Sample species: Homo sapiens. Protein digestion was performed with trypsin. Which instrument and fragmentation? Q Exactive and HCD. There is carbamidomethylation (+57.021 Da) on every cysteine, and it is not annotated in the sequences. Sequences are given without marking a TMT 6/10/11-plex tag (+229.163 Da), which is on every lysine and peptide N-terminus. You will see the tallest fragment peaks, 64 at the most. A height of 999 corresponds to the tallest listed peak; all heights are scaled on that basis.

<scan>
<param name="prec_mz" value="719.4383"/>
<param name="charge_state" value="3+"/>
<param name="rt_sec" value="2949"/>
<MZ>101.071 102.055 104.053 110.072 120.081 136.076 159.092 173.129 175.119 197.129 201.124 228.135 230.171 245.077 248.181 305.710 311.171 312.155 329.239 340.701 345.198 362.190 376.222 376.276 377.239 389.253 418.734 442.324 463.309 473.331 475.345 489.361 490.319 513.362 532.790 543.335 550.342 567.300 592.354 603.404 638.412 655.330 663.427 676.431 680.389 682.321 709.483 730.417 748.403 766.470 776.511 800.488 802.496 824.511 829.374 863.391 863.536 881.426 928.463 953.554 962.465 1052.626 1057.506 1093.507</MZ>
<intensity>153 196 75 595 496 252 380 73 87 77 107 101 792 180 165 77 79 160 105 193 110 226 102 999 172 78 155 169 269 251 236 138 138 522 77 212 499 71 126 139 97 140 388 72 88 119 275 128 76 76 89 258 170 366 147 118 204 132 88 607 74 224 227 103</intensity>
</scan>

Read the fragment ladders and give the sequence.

The precursor sits at m/z 719.4383 with charge 3+, so the neutral mass is 2155.293 Da.

We read the y series from the C-terminus, starting from water plus a proton (19.018):
y1 376.276: +357.258 = K(+229.16)
y2 463.309: +87.033 = S
y3 550.342: +87.033 = S
y4 663.427: +113.085 = L/I
y5 776.511: +113.084 = L/I
y6 863.536: +87.025 = S
What is left from the last y ion to MH+: 1292.76 = residues not identified by this step

Reading from the N-terminal end, the b series starts at a proton (1.007):
b1 329.239: +328.232 = V with the terminal +229.16
b2 442.324: +113.085 = L/I
b3 513.362: +71.038 = A
b5 709.483: +196.121 = a mass that would fit P + V
b6 824.511: +115.028 = D
b7 953.554: +129.043 = E
b8 1052.626: +99.072 = V

Joining the ladders at b 1052.626 and y 863.536: 241.15 = a mass that would fit L/I + Q

Combined: VLA[196.121]DEV[241.15]SLLSSK. These steps give only the mass of each gap. L = Leu or Ile.

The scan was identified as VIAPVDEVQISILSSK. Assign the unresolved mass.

The gap of 196.121 is PV, calculated 196.121.
The gap of 241.15 is QI, calculated 241.143.
The peptide's calculated mass is 2155.287 Da.

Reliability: 99%
Ion assignments:
376.276 y1
230.171 whole tag
953.554 b7
513.362 b3
550.342 y3
663.427 y4
824.511 b6
709.483 b5
463.309 y2
1052.626 b8
863.536 y6
102.055 immonium E
442.324 b2
312.155 int(PVD)
101.071 immonium Q
329.239 b1
776.511 y5